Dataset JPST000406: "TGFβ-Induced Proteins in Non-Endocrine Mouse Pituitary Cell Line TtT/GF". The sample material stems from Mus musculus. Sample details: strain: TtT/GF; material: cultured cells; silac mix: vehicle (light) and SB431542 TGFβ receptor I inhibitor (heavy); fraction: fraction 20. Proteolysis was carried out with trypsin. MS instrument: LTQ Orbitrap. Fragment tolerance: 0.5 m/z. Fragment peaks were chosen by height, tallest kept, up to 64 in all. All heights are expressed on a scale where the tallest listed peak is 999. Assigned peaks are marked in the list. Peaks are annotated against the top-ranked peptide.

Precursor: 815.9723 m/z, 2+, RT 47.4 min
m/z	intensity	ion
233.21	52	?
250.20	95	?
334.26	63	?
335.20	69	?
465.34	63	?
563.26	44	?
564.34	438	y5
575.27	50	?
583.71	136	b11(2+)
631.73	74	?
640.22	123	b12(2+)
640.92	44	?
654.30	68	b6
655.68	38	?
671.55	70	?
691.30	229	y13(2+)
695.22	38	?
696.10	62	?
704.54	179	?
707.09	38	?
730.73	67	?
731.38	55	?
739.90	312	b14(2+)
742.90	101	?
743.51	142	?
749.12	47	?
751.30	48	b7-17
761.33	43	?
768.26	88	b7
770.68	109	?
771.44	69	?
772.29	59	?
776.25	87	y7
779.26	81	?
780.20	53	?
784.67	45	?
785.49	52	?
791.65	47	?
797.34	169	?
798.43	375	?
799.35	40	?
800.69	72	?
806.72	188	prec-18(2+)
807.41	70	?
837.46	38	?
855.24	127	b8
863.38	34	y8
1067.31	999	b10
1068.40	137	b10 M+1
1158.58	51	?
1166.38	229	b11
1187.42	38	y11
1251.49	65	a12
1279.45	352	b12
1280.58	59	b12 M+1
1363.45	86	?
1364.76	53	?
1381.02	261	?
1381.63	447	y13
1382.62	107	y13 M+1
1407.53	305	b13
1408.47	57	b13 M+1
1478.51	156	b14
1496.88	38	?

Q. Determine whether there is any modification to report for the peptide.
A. Yes. What should be reported: a heavy SILAC label on R2 and a heavy SILAC label on K15.

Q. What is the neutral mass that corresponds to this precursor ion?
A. Neutral mass = 2 × (m/z − 1.00728) = 1629.930 Da.

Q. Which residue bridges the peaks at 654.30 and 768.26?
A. A residue mass of 114.04, that of asparagine (N), matches the observed gap of 113.96.

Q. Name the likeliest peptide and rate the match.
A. SR(+6)PPPINSPDVLQAK(+6) (confident)

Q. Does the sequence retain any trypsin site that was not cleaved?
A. The peptide contains none.